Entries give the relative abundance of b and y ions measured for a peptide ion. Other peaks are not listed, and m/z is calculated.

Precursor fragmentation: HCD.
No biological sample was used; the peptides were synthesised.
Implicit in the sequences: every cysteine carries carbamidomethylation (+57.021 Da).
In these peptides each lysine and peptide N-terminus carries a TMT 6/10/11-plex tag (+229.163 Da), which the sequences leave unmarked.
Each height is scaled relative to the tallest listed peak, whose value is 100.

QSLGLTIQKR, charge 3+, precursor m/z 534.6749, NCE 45
- 175.119 (53) "y1"
- 266.692 (3) "y2^2+"
- 330.721 (2) "y3^2+"
- 358.229 (43) "b1"
- 387.263 (4) "y4^2+"
- 437.787 (4) "y5^2+"
- 445.261 (52) "b2"
- 494.329 (2) "y6^2+"
- 522.840 (7) "y7^2+"
- 532.377 (4) "y2"
- 558.345 (28) "b3"
- 579.382 (5) "y8^2+"
- 615.366 (100) "b4"
- 622.898 (13) "y9^2+"
- 660.435 (6) "y3"
- 728.450 (36) "b5"
- 773.519 (6) "y4"
- 829.498 (24) "b6"
- 874.567 (12) "y5"
- 942.582 (5) "b7"
- 987.651 (4) "y6"
- 1044.673 (22) "y7"
- 1070.641 (9) "b8"
- 1157.757 (6) "y8"
- 1244.789 (15) "y9"

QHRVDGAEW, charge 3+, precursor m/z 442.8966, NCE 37
- 205.097 (31) "y1"
- 248.147 (2) "b2^2+"
- 326.198 (13) "b3^2+"
- 358.229 (11) "b1"
- 375.732 (3) "b4^2+"
- 433.246 (100) "b5^2+"
- 461.756 (68) "b6^2+"
- 495.288 (9) "b2"
- 497.275 (34) "b7^2+"
- 561.796 (25) "b8^2+"
- 922.506 (4) "b6"
- 993.543 (2) "b7"

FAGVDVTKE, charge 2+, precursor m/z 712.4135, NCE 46
- 377.239 (55) "b1"
- 448.276 (27) "b2"
- 505.297 (48) "b3"
- 604.366 (15) "b4"
- 606.366 (22) "y3"
- 705.434 (17) "y4"
- 719.393 (100) "b5"
- 818.461 (12) "b6"
- 820.461 (10) "y5"
- 919.509 (6) "b7"
- 976.551 (6) "y7"
- 1047.588 (7) "y8"

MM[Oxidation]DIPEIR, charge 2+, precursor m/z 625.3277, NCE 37
- 175.119 (42) "y1"
- 288.203 (100) "y2"
- 361.211 (15) "b1"
- 417.246 (1) "y3"
- 508.246 (2) "b2"
- 514.298 (16) "y4"
- 623.273 (25) "b3"
- 627.382 (79) "y5"
- 736.357 (12) "b4"
- 742.409 (6) "y6"
- 889.445 (1) "y7"
- 962.452 (9) "b6"
- 1075.536 (1) "b7"

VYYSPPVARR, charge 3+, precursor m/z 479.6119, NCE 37
- 175.119 (40) "y1"
- 299.693 (21) "y5^2+"
- 329.239 (41) "b1"
- 348.219 (27) "y6^2+"
- 391.735 (6) "y7^2+"
- 402.257 (8) "y3"
- 473.267 (4) "y8^2+"
- 492.302 (100) "b2"
- 501.326 (9) "y4"
- 554.799 (13) "y9^2+"
- 598.378 (50) "y5"
- 631.858 (5) "b9^2+"
- 655.365 (78) "b3"
- 695.431 (20) "y6"
- 742.397 (69) "b4"
- 782.463 (8) "y7"
- 945.526 (5) "y8"
- 1106.608 (1) "b8"
- 1108.590 (3) "y9"